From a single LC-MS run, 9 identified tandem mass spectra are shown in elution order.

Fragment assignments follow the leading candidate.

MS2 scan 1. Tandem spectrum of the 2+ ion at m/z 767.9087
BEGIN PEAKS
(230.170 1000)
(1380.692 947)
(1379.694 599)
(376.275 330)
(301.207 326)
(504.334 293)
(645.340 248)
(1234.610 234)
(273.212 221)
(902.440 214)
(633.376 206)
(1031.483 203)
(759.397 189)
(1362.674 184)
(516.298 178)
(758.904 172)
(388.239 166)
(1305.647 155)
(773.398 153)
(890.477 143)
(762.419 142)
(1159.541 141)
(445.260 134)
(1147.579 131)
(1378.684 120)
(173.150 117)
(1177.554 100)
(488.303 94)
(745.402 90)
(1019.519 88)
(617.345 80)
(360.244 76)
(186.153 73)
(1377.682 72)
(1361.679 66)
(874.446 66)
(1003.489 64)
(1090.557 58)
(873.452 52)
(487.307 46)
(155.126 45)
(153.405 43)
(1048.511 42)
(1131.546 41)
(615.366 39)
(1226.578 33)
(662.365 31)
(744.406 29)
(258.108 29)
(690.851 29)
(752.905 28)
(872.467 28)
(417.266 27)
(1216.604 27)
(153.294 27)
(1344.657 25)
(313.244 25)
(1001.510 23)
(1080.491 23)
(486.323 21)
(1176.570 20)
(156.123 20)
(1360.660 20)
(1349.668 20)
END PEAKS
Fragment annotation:
* 376.275 = y1
* 504.334 = y2
* 633.376 = y3
* 762.419 = y4
* 890.477 = y5
* 1019.519 = y6
* 1090.557 = y7
* 1147.579 = y8
* 1234.610 = y9
* 301.207 = b1
* 388.239 = b2
* 445.260 = b3
* 516.298 = b4
* 645.340 = b5
* 773.398 = b6
* 902.440 = b7
* 1031.483 = b8
* 1159.541 = b9
* 486.323 = y2-H2O
* 487.307 = y2-NH3
* 615.366 = y3-H2O
* 744.406 = y4-H2O
* 872.467 = y5-H2O
* 873.452 = y5-NH3
* 1001.510 = y6-H2O
* 1216.604 = y9-H2O
* 273.212 = a1
* 360.244 = a2
* 417.266 = a3
* 488.303 = a4
* 617.345 = a5
* 745.402 = a6
* 874.446 = a7
* 1003.489 = a8
* 1131.546 = a9
* 758.904 = precursor-H2O++
* 759.397 = precursor-NH3++
* 258.108 = int. EQ
* 230.170 = cleaved tag
Peptide: (+229.16)-ASGAEQEEQK(+229.16)
Posterior probability: 0.99

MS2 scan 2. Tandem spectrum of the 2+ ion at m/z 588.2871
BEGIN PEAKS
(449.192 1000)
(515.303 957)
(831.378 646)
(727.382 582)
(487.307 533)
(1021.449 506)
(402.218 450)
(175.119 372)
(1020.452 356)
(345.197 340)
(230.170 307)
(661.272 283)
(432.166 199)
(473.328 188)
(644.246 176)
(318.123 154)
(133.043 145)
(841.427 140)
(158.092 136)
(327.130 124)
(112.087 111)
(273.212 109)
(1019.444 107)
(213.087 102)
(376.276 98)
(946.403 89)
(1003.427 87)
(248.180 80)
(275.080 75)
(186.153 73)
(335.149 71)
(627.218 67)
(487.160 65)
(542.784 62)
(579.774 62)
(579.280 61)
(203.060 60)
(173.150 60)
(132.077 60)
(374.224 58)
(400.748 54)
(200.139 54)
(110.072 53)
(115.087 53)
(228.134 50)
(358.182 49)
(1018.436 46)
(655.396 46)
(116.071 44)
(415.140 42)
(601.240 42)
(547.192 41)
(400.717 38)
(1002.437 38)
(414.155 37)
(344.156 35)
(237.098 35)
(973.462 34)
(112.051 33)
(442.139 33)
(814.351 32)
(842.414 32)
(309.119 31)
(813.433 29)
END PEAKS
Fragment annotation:
* 175.119 = y1
* 335.149 = y2
* 449.192 = y3
* 661.272 = y5
* 831.378 = y7
* 345.197 = b1
* 402.218 = b2
* 515.303 = b3
* 727.382 = b5
* 841.427 = b6
* 158.092 = y1-NH3
* 318.123 = y2-NH3
* 432.166 = y3-NH3
* 547.192 = y4-NH3
* 644.246 = y5-NH3
* 814.351 = y7-NH3
* 374.224 = a2
* 487.307 = a3
* 813.433 = a6
* 579.280 = precursor-H2O++
* 579.774 = precursor-NH3++
* 213.087 = int. PD
* 275.080 = int. NC(+57.02)
* 327.130 = int. PDN
* 487.160 = int. PDNC(+57.02)
* 112.087 = imm(R-NH3)
* 133.043 = imm(C(cam))
* 230.170 = cleaved tag
Peptide: (+229.16)-DGLPDNC(+57.02)R
Posterior probability: 0.99

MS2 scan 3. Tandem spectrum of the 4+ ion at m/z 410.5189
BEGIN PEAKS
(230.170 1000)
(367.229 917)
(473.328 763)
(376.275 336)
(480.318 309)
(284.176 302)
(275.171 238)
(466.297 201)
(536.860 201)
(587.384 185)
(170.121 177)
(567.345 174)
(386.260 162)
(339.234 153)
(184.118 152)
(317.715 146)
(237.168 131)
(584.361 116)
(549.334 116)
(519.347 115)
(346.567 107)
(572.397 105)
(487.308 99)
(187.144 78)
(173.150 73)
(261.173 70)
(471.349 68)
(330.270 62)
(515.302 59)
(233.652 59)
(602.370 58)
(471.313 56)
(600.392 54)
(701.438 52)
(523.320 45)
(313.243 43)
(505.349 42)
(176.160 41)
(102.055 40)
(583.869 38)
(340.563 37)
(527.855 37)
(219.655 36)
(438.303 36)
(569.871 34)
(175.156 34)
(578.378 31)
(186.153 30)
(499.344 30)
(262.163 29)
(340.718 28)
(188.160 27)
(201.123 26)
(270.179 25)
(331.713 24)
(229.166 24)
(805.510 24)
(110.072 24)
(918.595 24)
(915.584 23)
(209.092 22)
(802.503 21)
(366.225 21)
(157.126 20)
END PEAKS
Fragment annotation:
* 376.275 = y1
* 473.328 = y2
* 237.168 = y2++
* 602.370 = y3
* 480.318 = y4++
* 536.860 = y5++
* 587.384 = y6++
* 367.229 = b1
* 184.118 = b1++
* 466.297 = b2
* 233.652 = b2++
* 567.345 = b3
* 284.176 = b3++
* 340.718 = b4++
* 519.347 = b5++
* 346.567 = b5+++
* 583.869 = b6++
* 584.361 = y3-H2O
* 471.313 = y4-H2O++
* 527.855 = y5-H2O++
* 578.378 = y6-H2O++
* 549.334 = b3-H2O
* 275.171 = b3-H2O++
* 331.713 = b4-H2O++
* 339.234 = a1
* 438.303 = a2
* 201.123 = int. VT
* 471.349 = int. LK(+229.16)
* 487.308 = int. K(+229.16)E
* 572.397 = int. TLK(+229.16)
* 600.392 = int. LK(+229.16)E
* 701.438 = int. TLK(+229.16)E
* 102.055 = imm(E)
* 110.072 = imm(H)
* 230.170 = cleaved tag
Peptide: (+229.16)-HVTLK(+229.16)EPK(+229.16)
Posterior probability: 0.99

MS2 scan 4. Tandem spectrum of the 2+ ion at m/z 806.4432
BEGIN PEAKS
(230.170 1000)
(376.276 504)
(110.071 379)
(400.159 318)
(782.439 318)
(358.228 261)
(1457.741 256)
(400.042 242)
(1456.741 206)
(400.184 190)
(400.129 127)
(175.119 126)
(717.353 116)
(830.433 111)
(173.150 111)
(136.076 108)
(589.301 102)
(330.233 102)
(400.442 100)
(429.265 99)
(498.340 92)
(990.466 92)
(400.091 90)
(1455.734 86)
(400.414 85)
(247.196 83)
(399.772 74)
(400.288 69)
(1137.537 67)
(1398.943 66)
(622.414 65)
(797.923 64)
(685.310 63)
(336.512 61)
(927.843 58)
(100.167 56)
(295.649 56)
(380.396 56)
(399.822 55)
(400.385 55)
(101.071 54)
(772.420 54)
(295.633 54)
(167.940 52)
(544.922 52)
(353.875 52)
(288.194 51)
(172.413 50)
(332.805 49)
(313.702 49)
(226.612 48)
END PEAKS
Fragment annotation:
* 376.276 = y1
* 622.414 = y3
* 782.439 = y4
* 358.228 = b1
* 429.265 = b2
* 589.301 = b3
* 717.353 = b4
* 830.433 = b5
* 990.466 = b6
* 1137.537 = b7
* 330.233 = a1
* 797.923 = precursor-NH3++
* 101.071 = imm(Q)
* 230.170 = cleaved tag
Peptide: (+229.16)-QAC(+57.02)QIC(+57.02)FVK(+229.16)
Posterior probability: 0.99

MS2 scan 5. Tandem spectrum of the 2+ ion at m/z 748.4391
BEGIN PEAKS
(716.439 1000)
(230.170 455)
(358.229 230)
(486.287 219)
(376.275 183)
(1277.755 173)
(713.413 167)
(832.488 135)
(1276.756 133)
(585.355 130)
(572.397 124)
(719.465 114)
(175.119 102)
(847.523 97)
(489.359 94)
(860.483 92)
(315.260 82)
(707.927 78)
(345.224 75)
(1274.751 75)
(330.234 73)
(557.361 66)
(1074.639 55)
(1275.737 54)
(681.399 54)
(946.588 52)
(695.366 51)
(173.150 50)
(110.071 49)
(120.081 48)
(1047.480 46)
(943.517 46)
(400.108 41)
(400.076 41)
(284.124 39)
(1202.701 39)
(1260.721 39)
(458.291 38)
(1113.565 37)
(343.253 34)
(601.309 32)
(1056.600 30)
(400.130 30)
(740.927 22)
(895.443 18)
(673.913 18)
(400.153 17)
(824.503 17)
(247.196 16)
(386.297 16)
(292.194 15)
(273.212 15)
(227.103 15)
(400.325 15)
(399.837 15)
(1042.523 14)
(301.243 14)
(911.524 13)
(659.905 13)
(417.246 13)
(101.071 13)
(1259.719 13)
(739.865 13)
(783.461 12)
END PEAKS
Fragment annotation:
* 376.275 = y1
* 489.359 = y2
* 783.461 = y4
* 911.524 = y5
* 358.229 = b1
* 486.287 = b2
* 585.355 = b3
* 713.413 = b4
* 860.483 = b5
* 572.397 = y3-CH4SO
* 719.465 = y4-CH4SO
* 847.523 = y5-CH4SO
* 946.588 = y6-CH4SO
* 943.517 = b6-CH4SO
* 1056.600 = b7-CH4SO
* 330.234 = a1
* 458.291 = a2
* 557.361 = a3
* 832.488 = a5
* 716.439 = precursor-CH4SO++
* 101.071 = imm(Q)
* 120.081 = imm(F)
* 230.170 = cleaved tag
Peptide: (+229.16)-QQVQFM(+15.99)LK(+229.16)
Posterior probability: 0.99

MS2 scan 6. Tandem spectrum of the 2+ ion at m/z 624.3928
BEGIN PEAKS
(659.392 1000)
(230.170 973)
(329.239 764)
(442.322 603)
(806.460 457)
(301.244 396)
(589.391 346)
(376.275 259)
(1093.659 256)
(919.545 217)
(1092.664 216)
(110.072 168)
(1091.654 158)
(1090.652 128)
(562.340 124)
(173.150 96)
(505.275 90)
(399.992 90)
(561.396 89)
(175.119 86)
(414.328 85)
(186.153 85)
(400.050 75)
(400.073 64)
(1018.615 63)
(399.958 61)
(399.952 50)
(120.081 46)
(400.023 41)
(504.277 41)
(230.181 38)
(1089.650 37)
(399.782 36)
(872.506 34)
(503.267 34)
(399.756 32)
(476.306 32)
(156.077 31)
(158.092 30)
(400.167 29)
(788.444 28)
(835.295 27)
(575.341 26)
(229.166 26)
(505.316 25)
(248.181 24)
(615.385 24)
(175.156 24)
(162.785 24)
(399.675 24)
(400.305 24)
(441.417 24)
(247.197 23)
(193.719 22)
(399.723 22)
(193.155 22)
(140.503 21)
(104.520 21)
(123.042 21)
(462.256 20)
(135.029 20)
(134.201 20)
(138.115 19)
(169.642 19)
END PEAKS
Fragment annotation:
* 376.275 = y1
* 505.316 = y2
* 562.340 = y3
* 659.392 = y4
* 806.460 = y5
* 919.545 = y6
* 329.239 = b1
* 442.322 = b2
* 589.391 = b3
* 872.506 = b6
* 788.444 = y5-H2O
* 301.244 = a1
* 414.328 = a2
* 561.396 = a3
* 615.385 = precursor-H2O++
* 120.081 = imm(F)
* 230.170 = cleaved tag
Peptide: (+229.16)-VIFPGEK(+229.16)
Posterior probability: 0.99

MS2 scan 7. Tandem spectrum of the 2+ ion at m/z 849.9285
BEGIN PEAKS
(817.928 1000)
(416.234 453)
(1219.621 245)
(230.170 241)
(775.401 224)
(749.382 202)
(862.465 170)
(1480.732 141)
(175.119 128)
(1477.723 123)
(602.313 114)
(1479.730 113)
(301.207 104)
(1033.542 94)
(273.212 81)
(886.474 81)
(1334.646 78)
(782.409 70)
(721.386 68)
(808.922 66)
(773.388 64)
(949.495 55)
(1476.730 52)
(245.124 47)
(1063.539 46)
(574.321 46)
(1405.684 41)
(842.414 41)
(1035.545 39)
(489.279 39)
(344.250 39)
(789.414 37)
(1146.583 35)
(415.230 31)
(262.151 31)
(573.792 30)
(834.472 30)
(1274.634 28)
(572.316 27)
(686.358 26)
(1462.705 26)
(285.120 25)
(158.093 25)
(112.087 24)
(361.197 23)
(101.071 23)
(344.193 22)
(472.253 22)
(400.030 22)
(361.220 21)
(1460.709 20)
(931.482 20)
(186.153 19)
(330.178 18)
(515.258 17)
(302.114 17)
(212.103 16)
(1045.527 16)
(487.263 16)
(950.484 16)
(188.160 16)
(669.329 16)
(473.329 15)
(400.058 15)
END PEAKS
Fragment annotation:
* 175.119 = y1
* 262.151 = y2
* 361.220 = y3
* 489.279 = y4
* 301.207 = b1
* 416.234 = b2
* 602.313 = b3
* 749.382 = b4
* 862.465 = b5
* 949.495 = b6
* 1063.539 = b7
* 158.093 = y1-NH3
* 245.124 = y2-NH3
* 344.193 = y3-NH3
* 472.253 = y4-NH3
* 572.316 = y5-CH4SO
* 686.358 = y6-CH4SO
* 773.388 = y7-CH4SO
* 886.474 = y8-CH4SO
* 1033.542 = y9-CH4SO
* 1219.621 = y10-CH4SO
* 1334.646 = y11-CH4SO
* 931.482 = b6-H2O
* 1045.527 = b7-H2O
* 1146.583 = b8-CH4SO
* 1274.634 = b9-CH4SO
* 273.212 = a1
* 574.321 = a3
* 721.386 = a4
* 834.472 = a5
* 1035.545 = a7
* 817.928 = precursor-CH4SO++
* 101.071 = imm(Q)
* 112.087 = imm(R-NH3)
* 230.170 = cleaved tag
Peptide: (+229.16)-ADWFISNM(+15.99)QVSR
Posterior probability: 0.99

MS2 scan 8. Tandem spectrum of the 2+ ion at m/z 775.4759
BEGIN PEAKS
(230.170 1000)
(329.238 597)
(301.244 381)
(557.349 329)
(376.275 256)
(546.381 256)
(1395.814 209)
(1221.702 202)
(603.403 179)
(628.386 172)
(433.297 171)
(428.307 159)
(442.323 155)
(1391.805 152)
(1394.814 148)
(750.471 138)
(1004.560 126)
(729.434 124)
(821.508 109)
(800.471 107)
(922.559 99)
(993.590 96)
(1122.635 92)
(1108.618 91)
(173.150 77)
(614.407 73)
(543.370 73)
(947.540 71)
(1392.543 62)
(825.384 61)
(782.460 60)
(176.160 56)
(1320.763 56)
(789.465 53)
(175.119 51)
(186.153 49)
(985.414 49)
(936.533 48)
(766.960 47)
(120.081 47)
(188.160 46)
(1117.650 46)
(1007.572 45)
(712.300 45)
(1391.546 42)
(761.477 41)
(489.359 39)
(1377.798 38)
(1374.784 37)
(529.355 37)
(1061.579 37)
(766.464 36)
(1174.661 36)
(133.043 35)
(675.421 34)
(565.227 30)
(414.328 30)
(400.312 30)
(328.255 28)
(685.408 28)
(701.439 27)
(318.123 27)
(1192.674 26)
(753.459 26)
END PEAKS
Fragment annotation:
* 376.275 = y1
* 433.297 = y2
* 546.381 = y3
* 603.403 = y4
* 750.471 = y5
* 821.508 = y6
* 922.559 = y7
* 993.590 = y8
* 1122.635 = y9
* 1221.702 = y10
* 329.238 = b1
* 428.307 = b2
* 557.349 = b3
* 628.386 = b4
* 729.434 = b5
* 800.471 = b6
* 947.540 = b7
* 1004.560 = b8
* 1117.650 = b9
* 1174.661 = b10
* 782.460 = b6-H2O
* 301.244 = a1
* 400.312 = a2
* 529.355 = a3
* 701.439 = a5
* 766.464 = precursor-H2O++
* 766.960 = precursor-NH3++
* 120.081 = imm(F)
* 230.170 = cleaved tag
Peptide: (+229.16)-VVEATAFGLGK(+229.16)
Posterior probability: 0.99

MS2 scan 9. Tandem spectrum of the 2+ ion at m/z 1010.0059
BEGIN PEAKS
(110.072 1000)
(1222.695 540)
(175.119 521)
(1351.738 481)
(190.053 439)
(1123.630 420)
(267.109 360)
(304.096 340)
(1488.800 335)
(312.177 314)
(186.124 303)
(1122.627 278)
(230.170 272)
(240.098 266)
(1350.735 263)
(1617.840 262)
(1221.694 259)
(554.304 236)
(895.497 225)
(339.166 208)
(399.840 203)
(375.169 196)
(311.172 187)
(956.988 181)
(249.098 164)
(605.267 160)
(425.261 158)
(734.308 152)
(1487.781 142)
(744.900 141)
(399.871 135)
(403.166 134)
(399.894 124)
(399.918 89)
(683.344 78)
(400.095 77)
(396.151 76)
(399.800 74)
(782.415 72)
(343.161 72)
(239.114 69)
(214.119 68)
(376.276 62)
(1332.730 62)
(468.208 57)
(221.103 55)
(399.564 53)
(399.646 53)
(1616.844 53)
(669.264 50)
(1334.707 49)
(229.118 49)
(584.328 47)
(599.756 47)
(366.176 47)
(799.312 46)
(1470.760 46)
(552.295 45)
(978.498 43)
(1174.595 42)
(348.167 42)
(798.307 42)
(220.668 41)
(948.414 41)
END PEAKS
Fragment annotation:
* 175.119 = y1
* 312.177 = y2
* 425.261 = y3
* 554.304 = y4
* 683.344 = y5
* 782.415 = y6
* 895.497 = y7
* 1122.627 = y9
* 1221.694 = y10
* 1350.735 = y11
* 1616.844 = y13
* 190.053 = b1
* 304.096 = b2
* 403.166 = b3
* 669.264 = b5
* 798.307 = b6
* 1332.730 = y11-H2O
* 1470.760 = y12-NH3
* 240.098 = b2-CH4SO
* 339.166 = b3-CH4SO
* 468.208 = b4-CH4SO
* 605.267 = b5-CH4SO
* 734.308 = b6-CH4SO
* 375.169 = a3
* 186.124 = int. NV-CO
* 214.119 = int. NV
* 229.118 = int. VE
* 239.114 = int. EH-CO
* 249.098 = int. EH-H2O
* 267.109 = int. EH
* 343.161 = int. NVE
* 348.167 = int. VEH-H2O
* 366.176 = int. VEH
* 396.151 = int. EHE
* 110.072 = imm(H)
Peptide: (+42.01)-M(+15.99)NVEHEVNLLVEEIHR
Posterior probability: 0.99

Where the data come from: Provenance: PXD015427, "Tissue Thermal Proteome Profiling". The sample derives from Rattus norvegicus. Protein digestion was performed with trypsin. Acquisition: HCD on Q Exactive.